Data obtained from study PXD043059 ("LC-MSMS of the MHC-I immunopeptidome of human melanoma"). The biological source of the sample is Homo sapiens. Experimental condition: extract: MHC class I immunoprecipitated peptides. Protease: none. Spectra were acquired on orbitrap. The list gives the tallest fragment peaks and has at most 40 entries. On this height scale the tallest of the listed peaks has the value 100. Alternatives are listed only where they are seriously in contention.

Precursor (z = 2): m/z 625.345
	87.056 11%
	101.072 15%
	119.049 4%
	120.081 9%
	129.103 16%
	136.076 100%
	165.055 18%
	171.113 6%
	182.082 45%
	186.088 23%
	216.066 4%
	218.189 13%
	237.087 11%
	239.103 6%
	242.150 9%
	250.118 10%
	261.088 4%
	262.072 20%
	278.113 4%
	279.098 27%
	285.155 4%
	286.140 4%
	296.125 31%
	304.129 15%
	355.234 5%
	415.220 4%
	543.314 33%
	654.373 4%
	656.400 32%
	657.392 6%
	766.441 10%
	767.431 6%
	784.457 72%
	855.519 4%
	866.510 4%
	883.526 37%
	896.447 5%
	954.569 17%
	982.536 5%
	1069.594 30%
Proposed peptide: KTAELLQVANY, probability 99%
Modified residues: none
Chemical formula: C56H92N14O18
Intensity explained: 72%
Cleavages seen: 6 of 10
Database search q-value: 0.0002
Protein match: Prolyl 4-hydroxylase subunit alpha-2 (P4HA2, O15460)
Protein's organism: Homo sapiens
Neutral mass: 1248.675 Da
Annotation: imm. Y 136.076; b7 784.457; y1 182.082; b8 883.526; b5 543.314; b6 656.400; y2 296.125; y2-NH3 279.098; AN internal 186.088; b9 954.569; imm. Q 101.072; imm. N 87.056; b7-H2O 766.441; LQ internal 242.150; b7-NH3 767.431; VA internal 171.113; LLQ internal 355.234; y2-H2O 278.113; TAEL internal 415.220; VAN internal 285.155